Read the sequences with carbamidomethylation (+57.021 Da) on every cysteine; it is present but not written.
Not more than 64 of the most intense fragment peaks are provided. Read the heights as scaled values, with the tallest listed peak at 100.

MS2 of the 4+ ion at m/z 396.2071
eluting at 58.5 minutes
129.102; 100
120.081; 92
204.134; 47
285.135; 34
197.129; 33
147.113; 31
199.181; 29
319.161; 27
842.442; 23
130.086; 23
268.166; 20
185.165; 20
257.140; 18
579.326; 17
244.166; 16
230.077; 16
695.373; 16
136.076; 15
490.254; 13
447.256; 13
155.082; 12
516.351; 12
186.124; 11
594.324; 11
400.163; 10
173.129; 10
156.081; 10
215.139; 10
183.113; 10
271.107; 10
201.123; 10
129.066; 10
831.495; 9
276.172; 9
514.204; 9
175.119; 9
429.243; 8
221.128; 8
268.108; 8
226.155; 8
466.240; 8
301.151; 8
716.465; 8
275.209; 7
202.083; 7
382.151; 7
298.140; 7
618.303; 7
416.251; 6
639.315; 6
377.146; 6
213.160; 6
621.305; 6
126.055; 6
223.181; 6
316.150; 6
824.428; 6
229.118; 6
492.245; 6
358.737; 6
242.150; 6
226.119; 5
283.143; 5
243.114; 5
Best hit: IINDFHFTFKDGK
Estimated probability: 99%
Mods: none
Monoisotopic mass: 1580.7987 Da
Matched intensity: 52%
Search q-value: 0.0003
Protein match: Aminopeptidase (TDE_2337, Q73K83)
Location: 275-287
Order not fixed by the main ion series: I1-N3, D4-F5
Ion assignments:
120.081  Imm-F
129.102  y1-H2O
130.086  y1-NH3
147.113  y1
186.124  y2-H2O
199.181  a2
204.134  y2
301.151  y3-H2O
319.161  y3
377.146  int. NDF
400.163  int. DFH
429.243  y4-H2O
447.256  y4
490.254  y8 2+
492.245  int. TFKD
514.204  int. NDFH
594.324  y5
621.305  y10 2+
695.373  y6
824.428  y7-H2O
842.442  y7

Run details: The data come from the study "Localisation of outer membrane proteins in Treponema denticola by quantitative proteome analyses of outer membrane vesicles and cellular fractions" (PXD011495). The biological material was derived from Treponema denticola ATCC 35405. Recorded for this sample: strain: ATCC 35405. Proteolysis: trypsin. Instrument = Q Exactive; fragmentation = HCD.